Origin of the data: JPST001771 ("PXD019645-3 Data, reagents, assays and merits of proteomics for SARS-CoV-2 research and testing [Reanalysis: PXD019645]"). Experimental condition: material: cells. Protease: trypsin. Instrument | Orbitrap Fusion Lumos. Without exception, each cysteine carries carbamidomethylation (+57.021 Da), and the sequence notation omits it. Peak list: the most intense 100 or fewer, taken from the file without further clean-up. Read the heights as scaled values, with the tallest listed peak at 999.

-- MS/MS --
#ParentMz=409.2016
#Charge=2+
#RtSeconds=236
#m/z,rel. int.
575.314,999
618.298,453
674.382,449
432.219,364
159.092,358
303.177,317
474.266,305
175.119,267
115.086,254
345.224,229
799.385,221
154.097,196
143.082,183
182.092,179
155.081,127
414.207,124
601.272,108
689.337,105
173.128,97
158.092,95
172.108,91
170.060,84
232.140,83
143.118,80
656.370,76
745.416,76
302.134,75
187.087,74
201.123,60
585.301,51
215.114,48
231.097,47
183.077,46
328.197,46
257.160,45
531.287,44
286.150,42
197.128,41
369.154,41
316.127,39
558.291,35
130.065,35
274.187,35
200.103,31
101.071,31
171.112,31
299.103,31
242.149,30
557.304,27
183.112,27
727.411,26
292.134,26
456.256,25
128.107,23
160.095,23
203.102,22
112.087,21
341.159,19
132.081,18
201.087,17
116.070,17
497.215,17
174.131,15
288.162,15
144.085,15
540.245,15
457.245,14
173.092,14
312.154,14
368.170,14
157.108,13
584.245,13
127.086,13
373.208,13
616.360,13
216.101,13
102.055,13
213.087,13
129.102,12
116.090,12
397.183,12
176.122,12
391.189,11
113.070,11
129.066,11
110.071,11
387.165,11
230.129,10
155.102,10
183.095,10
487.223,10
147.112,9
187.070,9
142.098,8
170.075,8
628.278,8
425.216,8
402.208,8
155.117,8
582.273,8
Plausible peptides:
- QAWEAGR, near certain, 99%
Calculated mass: 816.3879 Da
Error: +1.0 ppm
Explained intensity: 38%
Bond coverage: 6 of 6
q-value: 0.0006
Stretches of unproven order: none
Fragment annotation: a1+ = 101.071, immonium E = 102.055, immonium R-NH3 = 112.087, y1-H2O+ = 157.108, y1-NH3+ = 158.092, immonium W = 159.092, immonium W 13C = 160.095, a2+ = 172.108, y1+ = 175.119, y1+ 13C = 176.122, b2-H2O+ = 182.092, b2-NH3+ = 183.077, b2-H2O+ 13C = 183.095, b2+ = 200.103, y2-NH3+ = 215.114, y2+ = 232.140, y3-NH3+ = 286.150, y3+ = 303.177, b3-H2O+ = 368.170, b3-NH3+ = 369.154, internal AWE = 387.165, y4-H2O+ = 414.207, y4+ = 432.219, b4-H2O+ = 497.215, y5-NH3+ = 601.272, y5+ = 618.298, y6+ = 689.337